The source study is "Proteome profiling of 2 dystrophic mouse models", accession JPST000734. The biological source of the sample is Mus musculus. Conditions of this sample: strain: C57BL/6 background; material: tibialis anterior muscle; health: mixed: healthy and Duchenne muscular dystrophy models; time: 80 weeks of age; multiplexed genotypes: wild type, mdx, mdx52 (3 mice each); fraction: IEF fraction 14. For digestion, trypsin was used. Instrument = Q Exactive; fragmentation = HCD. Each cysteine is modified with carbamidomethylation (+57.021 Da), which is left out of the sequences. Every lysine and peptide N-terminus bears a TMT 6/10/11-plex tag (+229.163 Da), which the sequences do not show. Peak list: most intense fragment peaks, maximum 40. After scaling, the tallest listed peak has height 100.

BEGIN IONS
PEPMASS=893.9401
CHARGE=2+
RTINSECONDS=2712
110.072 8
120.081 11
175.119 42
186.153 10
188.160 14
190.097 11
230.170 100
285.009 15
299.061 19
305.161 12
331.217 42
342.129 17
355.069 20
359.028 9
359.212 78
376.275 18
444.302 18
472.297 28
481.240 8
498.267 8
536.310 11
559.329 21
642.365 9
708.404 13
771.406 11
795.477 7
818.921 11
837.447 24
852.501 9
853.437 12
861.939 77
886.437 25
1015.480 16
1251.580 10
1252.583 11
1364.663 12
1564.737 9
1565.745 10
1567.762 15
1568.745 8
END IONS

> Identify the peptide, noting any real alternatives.
EISM[+15.9949]EDEATTLFR (high, 99%)

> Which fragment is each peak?
230.170 is tag ion; 359.212 is b1; 861.939 is precursor-CH4SO 2+; 331.217 is a1; 175.119 is y1; 472.297 is b2; 886.437 is b6-CH4SO; 837.447 is y7; 559.329 is b3; 444.302 is a2; 1015.480 is b7-CH4SO; 708.404 is y6; 1364.663 is y12-CH4SO; 305.161 is y2-NH3; 771.406 is b5-CH4SO; 1252.583 is y11-CH4SO iso1; 120.081 is F immonium; 1251.580 is y11-CH4SO; 642.365 is b4-CH4SO

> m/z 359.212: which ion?
At m/z 359.212: b1, corresponding to the first residue (E), charge 1+.